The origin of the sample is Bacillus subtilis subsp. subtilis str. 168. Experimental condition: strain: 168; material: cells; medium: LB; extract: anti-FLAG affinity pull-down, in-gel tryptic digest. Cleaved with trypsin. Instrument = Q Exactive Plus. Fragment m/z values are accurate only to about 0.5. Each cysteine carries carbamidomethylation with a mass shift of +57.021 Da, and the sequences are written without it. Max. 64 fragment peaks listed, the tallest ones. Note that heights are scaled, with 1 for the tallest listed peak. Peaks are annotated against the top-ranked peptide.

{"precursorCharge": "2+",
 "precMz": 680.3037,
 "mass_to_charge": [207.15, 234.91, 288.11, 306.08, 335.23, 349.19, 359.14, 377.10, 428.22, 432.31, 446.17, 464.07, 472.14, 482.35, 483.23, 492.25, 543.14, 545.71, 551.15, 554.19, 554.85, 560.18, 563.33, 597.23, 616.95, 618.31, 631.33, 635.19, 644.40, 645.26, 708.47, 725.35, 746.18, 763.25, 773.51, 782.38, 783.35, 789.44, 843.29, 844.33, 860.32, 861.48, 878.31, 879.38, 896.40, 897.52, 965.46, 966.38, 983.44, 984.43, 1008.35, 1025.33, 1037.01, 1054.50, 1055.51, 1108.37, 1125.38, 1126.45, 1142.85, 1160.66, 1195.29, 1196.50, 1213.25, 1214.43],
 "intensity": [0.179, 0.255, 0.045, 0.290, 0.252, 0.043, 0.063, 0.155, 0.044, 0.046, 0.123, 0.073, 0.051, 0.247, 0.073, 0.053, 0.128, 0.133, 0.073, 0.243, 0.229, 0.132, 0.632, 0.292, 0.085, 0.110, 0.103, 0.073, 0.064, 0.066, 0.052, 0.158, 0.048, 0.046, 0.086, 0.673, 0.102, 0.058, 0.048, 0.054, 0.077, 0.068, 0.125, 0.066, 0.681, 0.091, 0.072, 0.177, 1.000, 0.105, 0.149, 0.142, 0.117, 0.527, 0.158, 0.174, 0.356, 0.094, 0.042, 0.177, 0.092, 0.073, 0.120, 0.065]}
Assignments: y3 (335.23); y4 (482.35); y5 (597.23); y6 (725.35); y7 (782.38); y8 (896.40); y9 (983.44); y9²⁺ (492.25); y10 (1054.50); y11 (1125.38); y11²⁺ (563.33); b2 (234.91); b3 (306.08); b4 (377.10); b5 (464.07); b7 (635.19); b8 (763.25); b9 (878.31); b10 (1025.33); b12 (1213.25); y9-H2O (965.46); y9-NH3 (966.38); b3-H2O (288.11); b4-H2O (359.14); b5-H2O (446.17); b6-H2O (560.18); b7-NH3 (618.31); b8-NH3 (746.18); b9-H2O (860.32); b10-NH3 (1008.35); a2 (207.15); a4 (349.19); y4 iso1 (483.23); y7 iso1 (783.35); y8 iso1 (897.52); y9 iso1 (984.43); y10 iso1 (1055.51); y11 iso1 (1126.45); b12 iso1 (1214.43)
Best hit: SFAASNGQDFGMK 99%
PTMs: none; Calculated mass: 1358.5925 Da; Error: +0.3 ppm; Explained intensity: 77%; Protein match: DNA topoisomerase 4 subunit A (parC, Q45066); Protein positions: 522-534; Organism: Bacillus subtilis; Observed mass: 1358.593 Da